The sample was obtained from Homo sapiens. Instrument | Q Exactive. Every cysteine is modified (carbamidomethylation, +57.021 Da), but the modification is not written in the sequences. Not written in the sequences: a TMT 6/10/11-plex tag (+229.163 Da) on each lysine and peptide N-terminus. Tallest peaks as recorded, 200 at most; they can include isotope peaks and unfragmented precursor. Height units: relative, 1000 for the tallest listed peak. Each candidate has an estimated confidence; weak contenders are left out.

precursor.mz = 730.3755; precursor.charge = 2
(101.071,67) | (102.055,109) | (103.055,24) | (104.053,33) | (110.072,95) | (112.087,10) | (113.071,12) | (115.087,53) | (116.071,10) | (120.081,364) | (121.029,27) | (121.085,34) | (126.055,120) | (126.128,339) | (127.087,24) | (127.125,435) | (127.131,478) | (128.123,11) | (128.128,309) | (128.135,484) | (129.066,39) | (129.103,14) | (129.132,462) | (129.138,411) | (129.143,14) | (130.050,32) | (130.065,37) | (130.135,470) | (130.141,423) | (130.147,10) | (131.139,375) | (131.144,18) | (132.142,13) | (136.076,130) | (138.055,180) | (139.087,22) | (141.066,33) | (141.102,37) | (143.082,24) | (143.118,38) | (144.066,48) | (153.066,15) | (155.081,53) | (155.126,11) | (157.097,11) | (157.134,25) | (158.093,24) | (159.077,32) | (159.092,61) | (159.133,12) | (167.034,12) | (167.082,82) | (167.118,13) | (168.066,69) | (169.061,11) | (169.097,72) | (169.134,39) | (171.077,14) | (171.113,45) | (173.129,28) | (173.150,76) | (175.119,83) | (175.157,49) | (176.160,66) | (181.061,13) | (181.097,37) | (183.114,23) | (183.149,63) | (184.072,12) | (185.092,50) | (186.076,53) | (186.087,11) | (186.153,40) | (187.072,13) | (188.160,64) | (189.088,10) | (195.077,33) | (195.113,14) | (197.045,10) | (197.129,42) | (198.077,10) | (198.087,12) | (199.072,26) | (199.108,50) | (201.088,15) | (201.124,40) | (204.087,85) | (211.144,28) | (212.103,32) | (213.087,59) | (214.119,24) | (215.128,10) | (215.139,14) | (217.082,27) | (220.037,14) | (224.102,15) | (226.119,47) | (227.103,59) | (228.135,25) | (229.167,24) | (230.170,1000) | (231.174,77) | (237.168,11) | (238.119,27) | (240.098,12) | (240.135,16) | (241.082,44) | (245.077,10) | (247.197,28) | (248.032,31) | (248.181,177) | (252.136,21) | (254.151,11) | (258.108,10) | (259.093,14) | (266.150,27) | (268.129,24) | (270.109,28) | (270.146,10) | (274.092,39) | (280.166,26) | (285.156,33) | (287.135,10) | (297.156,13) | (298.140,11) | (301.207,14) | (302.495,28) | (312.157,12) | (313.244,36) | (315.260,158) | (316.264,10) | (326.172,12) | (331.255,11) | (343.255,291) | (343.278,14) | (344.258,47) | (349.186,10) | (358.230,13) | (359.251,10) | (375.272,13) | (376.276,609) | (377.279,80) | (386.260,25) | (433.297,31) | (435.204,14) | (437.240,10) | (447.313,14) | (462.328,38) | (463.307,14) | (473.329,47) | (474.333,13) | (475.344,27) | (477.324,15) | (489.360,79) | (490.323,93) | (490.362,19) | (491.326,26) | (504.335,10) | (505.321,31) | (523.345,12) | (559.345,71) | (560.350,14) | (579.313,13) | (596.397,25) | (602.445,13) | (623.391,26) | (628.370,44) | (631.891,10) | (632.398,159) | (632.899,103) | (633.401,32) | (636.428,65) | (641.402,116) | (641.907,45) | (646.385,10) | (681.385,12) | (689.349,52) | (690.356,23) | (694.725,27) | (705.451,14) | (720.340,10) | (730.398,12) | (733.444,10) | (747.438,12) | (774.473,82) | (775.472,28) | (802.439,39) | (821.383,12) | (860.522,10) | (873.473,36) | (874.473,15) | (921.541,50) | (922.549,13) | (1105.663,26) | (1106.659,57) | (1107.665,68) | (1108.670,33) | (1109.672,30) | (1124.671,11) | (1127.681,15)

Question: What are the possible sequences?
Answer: LFS[+79.9663]S[+79.9663]FLK
Probability correct: 99%
Other possibilities: none in contention

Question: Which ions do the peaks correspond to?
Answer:
tag ion: 230.170
y1: 376.276
tag reporter: 128.135
tag reporter: 127.131
tag reporter: 130.135
tag reporter: 129.132
tag reporter: 127.125
tag reporter: 130.141
tag reporter: 129.138
tag reporter: 131.139
immonium F: 120.081
tag reporter: 126.128
tag reporter: 128.128
b1: 343.255
a1: 315.260
b2: 490.323
y1 13C: 377.279
y2: 489.360
tag ion 13C: 231.174
b3-H3PO4: 559.345
y3: 636.428
b1 13C: 344.258
a2: 462.328
immonium F 13C: 121.085
b2 13C: 491.326
y2 13C: 490.362
tag reporter: 131.144
y4-H3PO4: 705.451
b3-H3PO4 13C: 560.350
tag reporter: 129.143
tag reporter 13C: 132.142
precursor-H3PO4(2+): 681.385
tag reporter: 128.123
y1-NH3: 359.251
a1 13C: 316.264
tag reporter: 130.147

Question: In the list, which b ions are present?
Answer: b1 and b2.